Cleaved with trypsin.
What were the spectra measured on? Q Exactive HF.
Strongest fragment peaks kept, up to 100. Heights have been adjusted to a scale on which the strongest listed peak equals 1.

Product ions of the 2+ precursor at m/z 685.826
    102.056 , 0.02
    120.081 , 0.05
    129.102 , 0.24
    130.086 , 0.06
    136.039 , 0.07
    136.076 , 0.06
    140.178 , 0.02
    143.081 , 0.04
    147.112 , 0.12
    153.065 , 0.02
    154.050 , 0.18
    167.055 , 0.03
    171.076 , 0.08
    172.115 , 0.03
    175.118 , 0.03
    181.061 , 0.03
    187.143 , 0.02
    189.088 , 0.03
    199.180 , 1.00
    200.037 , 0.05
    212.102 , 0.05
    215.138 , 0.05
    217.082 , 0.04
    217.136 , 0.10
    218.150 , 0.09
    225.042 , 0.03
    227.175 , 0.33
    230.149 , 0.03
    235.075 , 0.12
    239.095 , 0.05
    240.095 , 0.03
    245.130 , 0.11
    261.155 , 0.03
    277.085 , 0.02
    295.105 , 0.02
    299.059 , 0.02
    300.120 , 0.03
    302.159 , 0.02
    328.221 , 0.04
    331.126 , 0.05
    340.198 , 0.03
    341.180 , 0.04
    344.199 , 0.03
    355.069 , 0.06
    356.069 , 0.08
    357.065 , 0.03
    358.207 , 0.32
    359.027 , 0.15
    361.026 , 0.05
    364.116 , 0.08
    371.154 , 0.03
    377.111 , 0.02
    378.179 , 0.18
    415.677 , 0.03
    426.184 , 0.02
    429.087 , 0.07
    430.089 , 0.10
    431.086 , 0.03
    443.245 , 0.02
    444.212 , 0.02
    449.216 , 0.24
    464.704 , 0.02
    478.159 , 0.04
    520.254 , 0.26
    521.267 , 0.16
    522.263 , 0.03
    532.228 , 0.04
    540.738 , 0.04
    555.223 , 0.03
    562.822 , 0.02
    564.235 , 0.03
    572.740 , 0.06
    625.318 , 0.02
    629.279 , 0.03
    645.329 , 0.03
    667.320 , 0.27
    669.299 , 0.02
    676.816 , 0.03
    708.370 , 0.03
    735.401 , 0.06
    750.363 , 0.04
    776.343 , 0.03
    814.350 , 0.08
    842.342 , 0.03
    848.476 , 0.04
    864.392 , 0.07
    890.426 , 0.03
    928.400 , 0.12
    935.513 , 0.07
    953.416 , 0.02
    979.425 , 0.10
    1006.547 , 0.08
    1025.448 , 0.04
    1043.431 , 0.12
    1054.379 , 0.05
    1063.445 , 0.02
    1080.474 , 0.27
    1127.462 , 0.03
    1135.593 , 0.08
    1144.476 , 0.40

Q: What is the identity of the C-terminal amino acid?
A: Lysine (K)

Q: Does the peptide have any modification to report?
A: Yes. Modification entry: oxidation on M6 and carbamidomethylation on C10.

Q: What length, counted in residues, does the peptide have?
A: The peptide has 12 residues.

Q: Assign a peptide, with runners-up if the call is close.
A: LITDNM[Oxidation]FAAC[Carbamidomethyl]AK
Confidence in the match: 99%

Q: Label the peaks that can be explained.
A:
* 147.112 = y1
* 218.150 = y2
* 378.179 = y3
* 449.216 = y4
* 520.254 = y5
* 667.320 = y6
* 814.350 = y7
* 928.400 = y8
* 464.704 = y8^2
* 1043.431 = y9
* 1144.476 = y10
* 572.740 = y10^2
* 629.279 = y11^2
* 227.175 = b2
* 328.221 = b3
* 443.245 = b4
* 129.102 = y1-H2O
* 130.086 = y1-NH3
* 750.363 = y7-CH4SO
* 979.425 = y9-CH4SO
* 1080.474 = y10-CH4SO
* 1127.462 = y10-NH3
* 540.738 = y10-CH4SO^2
* 564.235 = y10-NH3^2
* 199.180 = a2
* 676.816 = precursor-H2O^2
* 143.081 = internal-AA
* 187.143 = internal-IT-CO
* 189.088 = internal-TD-CO
* 215.138 = internal-IT
* 217.082 = internal-TD
* 331.126 = internal-TDN
* 377.111 = internal-DNM[Oxidation]
* 478.159 = internal-TDNM[Oxidation]
* 120.081 = imm F
Apparently also in the isolation window: SM[Oxidation]EASLTLYPNK, charge 2, m/z 685.34; its peaks: b2 235.075, y2 261.155, y3 358.207, b3 364.116, y4 521.267, y6 735.401, y8 935.513, y10 1135.593